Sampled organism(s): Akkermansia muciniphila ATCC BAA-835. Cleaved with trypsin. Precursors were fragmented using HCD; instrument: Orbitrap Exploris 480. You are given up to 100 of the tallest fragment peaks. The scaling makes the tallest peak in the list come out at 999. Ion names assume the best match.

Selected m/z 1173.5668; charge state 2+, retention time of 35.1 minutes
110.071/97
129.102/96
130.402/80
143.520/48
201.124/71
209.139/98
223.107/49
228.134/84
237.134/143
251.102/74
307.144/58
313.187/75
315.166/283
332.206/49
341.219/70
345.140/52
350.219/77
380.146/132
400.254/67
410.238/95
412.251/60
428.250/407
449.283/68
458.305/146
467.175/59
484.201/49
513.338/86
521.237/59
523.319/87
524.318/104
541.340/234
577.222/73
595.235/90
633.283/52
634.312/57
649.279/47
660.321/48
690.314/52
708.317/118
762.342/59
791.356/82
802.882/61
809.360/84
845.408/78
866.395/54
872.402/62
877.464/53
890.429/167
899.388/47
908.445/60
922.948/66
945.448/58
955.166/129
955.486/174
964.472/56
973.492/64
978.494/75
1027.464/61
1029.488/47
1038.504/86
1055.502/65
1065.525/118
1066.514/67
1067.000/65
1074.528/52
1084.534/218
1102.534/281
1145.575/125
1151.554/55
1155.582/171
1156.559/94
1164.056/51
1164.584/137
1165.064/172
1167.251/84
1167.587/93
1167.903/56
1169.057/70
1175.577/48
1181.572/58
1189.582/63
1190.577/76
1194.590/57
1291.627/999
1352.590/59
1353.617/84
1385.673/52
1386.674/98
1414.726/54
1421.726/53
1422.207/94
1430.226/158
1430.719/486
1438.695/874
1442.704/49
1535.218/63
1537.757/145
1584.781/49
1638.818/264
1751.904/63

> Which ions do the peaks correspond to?
458.305,y4
978.494,y9
1065.525,y10 +S
1194.590,y11 +E
1291.627,y12 +P
1438.695,y13 +F
1537.757,y14 +V
1638.818,y15 +T
1751.904,y16 +I
251.102,b2 +SY
380.146,b3 +E
467.175,b4 +S
595.235,b5 +Q
708.317,b6 +I
809.360,b7 +T
908.445,b8 +V
1055.502,b9 +F
577.222,b5-H2O
690.314,b6-H2O
791.356,b7-H2O
890.429,b8-H2O
223.107,a2
1165.064,prec-NH3++
345.140,int(ESQ)

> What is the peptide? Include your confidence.
SYESQITVFPESGGQYDAVIR (confidence 0.99)

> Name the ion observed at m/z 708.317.
The m/z 708.317 peak is b6, meaning the first 6 residues (SYESQI), charge 1+.

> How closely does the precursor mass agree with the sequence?
Against the calculated m/z of 1173.5661, the error is +0.6 ppm.

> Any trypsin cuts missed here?
Missed sites: 0.